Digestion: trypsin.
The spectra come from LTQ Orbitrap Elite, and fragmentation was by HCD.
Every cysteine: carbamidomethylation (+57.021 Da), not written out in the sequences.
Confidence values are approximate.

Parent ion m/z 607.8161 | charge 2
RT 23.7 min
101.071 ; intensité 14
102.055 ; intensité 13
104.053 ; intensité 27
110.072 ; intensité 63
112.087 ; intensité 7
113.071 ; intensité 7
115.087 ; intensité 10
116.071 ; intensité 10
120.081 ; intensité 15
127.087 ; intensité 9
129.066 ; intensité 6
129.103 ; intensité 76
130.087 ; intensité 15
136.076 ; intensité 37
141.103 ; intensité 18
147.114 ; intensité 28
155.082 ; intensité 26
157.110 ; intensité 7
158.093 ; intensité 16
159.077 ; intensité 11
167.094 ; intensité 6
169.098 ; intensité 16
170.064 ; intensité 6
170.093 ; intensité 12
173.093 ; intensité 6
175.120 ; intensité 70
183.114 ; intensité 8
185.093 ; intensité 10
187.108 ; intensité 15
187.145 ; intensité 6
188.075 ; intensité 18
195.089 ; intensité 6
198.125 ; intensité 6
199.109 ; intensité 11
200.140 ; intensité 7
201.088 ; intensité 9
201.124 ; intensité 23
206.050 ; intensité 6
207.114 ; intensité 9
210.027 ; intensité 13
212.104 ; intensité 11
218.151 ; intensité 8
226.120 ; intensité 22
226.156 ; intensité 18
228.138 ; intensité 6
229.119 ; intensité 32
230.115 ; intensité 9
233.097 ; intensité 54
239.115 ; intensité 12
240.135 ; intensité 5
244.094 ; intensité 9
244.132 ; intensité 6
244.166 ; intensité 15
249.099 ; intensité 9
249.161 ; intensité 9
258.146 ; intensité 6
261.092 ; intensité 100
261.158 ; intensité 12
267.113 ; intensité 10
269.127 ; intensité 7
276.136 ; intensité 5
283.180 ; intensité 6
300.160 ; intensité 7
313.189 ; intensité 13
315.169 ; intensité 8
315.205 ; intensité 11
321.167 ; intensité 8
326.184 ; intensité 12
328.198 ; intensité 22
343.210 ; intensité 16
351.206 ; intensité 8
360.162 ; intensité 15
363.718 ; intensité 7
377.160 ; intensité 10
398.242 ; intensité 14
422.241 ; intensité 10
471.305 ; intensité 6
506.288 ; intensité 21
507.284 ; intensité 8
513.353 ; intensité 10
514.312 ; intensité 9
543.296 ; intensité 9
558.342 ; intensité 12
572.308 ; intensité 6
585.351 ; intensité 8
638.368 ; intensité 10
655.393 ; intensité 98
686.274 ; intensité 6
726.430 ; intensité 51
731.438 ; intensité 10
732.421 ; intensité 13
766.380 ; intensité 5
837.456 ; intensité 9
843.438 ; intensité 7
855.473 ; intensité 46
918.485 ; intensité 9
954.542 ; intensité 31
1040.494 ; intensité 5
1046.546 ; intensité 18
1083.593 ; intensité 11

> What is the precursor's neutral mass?
1213.618 Da, i.e. (m/z − 1.00728) × 2.

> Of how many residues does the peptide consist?
11 residues in total.

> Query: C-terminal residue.
The residue is arginine (R).

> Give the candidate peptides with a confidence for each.
MEVEAPSKPAR, probability 99%

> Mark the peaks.
102.055 immonium E, 104.053 immonium M, 112.087 immonium R-NH3, 157.110 y1-H2O, 158.093 y1-NH3, 175.120 y1, 233.097 a2, 261.092 b2, 300.160 VEA internal, 313.189 PSK internal, 326.184 y3-NH3, 328.198 y6(2+), 343.210 y3, 360.162 b3, 363.718 y7(2+), 471.305 y4, 558.342 y5, 638.368 y6-NH3, 655.393 y6, 726.430 y7, 837.456 y8-H2O, 855.473 y8, 954.542 y9, 1083.593 y10

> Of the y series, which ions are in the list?
y1, y3, y4, y5, y6, y7, y8, y9 and y10.

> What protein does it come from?
Uncharacterized protein C11orf98 (C11orf98, E9PRG8), residues 86 to 96.

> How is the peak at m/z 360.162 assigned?
m/z 360.162 is identified as b3, representing the first 3 residues (MEV), charge 1+.

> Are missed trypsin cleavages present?
It has none.